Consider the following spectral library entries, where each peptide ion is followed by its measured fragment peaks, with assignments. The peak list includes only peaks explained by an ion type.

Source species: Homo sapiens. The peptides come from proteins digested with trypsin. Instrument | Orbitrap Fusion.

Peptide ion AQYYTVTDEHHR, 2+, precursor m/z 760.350
110.071 4 immonium H
136.076 22 immonium Y
175.119 22 y1
183.076 27 b2-NH3
200.103 100 b2
299.140 16 int YY-CO
312.179 20 y2
327.137 7 int YY
346.140 5 b3-NH3
363.168 45 b3
410.172 12 int YYT-H2O
428.184 8 int YYT
449.239 20 y3
497.738 7 y8^2
578.284 31 y4
609.269 6 b5-H2O
660.806 16 y10^2
661.308 18 y10^2 13C
693.309 15 y5
794.359 66 y6
893.429 39 y7
976.459 6 y8-H2O
994.477 66 y8
1157.547 35 y9
1320.608 26 y10
Match probability: 0.99

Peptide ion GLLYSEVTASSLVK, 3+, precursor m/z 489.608
129.102 26 y1-H2O
130.087 12 y1-NH3
136.076 53 immonium Y
143.118 100 a2
145.098 19 int TA-CO
147.113 33 y1
171.113 26 b2
173.092 11 int TA
183.114 10 int VT-H2O
189.087 9 int SE-CO
201.124 17 int VT
217.083 15 int SE
233.092 10 int YS-H2O
246.182 25 y2
249.160 38 int LY-CO
251.104 14 int YS
277.156 10 int LY
284.197 22 b3
380.147 16 int YSE
446.300 14 y4
533.333 63 y5
604.370 67 y6
645.329 11 b6-H2O
663.341 12 b6
705.419 94 y7
804.487 21 y8
933.540 10 y9
1002.557 18 y10-H2O
1020.566 28 y10
Match probability: 0.99